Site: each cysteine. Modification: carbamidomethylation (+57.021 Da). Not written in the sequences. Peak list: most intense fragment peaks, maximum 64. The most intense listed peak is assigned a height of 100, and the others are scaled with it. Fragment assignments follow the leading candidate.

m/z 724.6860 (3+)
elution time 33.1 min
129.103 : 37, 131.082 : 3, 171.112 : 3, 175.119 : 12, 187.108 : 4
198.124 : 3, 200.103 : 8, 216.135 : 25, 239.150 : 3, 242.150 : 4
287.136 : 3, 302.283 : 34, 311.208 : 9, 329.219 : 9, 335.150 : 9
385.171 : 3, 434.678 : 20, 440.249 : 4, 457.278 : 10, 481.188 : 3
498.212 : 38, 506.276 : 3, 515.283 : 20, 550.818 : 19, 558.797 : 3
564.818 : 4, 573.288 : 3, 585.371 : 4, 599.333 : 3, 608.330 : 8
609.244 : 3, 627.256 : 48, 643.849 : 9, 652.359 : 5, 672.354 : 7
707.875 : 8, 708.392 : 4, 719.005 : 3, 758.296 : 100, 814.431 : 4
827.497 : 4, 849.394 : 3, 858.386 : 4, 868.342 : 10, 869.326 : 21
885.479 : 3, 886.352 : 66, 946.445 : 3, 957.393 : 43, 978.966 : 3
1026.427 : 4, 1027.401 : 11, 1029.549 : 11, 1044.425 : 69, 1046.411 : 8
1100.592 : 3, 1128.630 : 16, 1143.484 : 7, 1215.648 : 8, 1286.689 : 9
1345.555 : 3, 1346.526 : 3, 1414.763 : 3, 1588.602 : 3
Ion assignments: y1 = 175.119 | y2 = 335.150 | y3 = 498.212 | y4 = 627.256 | y5 = 758.296 | y6 = 886.352 | y7 = 957.393 | y8 = 1044.425 | y9 = 1143.484 | y11 = 1345.555 | y14(2+) = 858.386 | y16(2+) = 978.966 | b2 = 216.135 | b3 = 329.219 | b4 = 457.278 | b5 = 585.371 | b7 = 827.497 | b9 = 1029.549 | b9(2+) = 515.283 | b10 = 1128.630 | b10(2+) = 564.818 | b11 = 1215.648 | b11(2+) = 608.330 | b12 = 1286.689 | b12(2+) = 643.849 | b13 = 1414.763 | b13(2+) = 707.875 | y3-NH3 = 481.188 | y4-H2O = 609.244 | y6-H2O = 868.342 | y6-NH3 = 869.326 | y6-H2O(2+) = 434.678 | y8-H2O = 1026.427 | y8-NH3 = 1027.401 | y14-H2O(2+) = 849.394 | b2-H2O = 198.124 | b3-H2O = 311.208 | b4-NH3 = 440.249 | b9-H2O(2+) = 506.276 | b11-H2O(2+) = 599.333 | precursor-NH3(3+) = 719.005 | int VS = 187.108 | int AQ = 200.103 | int IQ = 242.150 | int SAQ = 287.136
Call: SKIQKLESDVSAQMEYCR
Posterior probability: 0.98
Modifications: only the fixed ones
Molecular formula: C90H150N26O32S2
Calculated monoisotopic mass: 2171.0351 Da
Error: +0.5 ppm
Share of listed intensity explained: 82%
Bond coverage: 14 of 17
Source protein: Fibrinogen beta chain (FGB, P02675)
Residues: 207-224
Taxon: Homo sapiens
Measured neutral mass: 2171.036 Da
Order not fixed by the main ion series: S1-K2, L6-E7, S8-D9

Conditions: The sample comes from Homo sapiens. Sample details: material: sural nerve. The proteins had been digested by trypsin. Note that the data were acquired on Q Exactive HF with HCD fragmentation.